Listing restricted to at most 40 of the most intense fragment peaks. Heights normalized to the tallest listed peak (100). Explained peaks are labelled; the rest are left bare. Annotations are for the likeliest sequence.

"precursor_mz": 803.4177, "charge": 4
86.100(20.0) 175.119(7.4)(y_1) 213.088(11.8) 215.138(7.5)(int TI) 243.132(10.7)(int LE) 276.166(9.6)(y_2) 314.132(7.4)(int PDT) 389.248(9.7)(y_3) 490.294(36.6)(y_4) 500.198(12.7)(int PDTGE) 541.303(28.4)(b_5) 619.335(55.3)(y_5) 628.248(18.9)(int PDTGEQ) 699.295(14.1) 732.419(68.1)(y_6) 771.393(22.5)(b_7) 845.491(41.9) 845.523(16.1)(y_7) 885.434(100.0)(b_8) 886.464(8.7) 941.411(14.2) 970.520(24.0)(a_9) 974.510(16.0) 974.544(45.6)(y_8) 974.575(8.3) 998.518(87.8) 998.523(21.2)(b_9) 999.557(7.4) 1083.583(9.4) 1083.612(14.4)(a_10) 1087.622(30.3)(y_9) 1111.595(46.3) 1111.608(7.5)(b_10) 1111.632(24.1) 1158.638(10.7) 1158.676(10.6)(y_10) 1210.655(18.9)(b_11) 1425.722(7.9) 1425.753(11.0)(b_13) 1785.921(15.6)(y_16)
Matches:
* RLGVDTENLLVSQPDTGEQALEILETITR, very high
Precursor error: -11.3 ppm
Intensity explained: 65%
Backbone bonds with an ion: 17 of 28
Source protein: Protein RecA (recA, P42445)
Taxon: Helicobacter pylori
Stretches of unproven order: R1-D5, T6-E7, S12-Q13, P14-Q19

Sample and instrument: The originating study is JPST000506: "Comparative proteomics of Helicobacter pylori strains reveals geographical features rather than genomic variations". Sample details: organism: Helicobacter pylori. The peptides come from proteins digested with trypsin.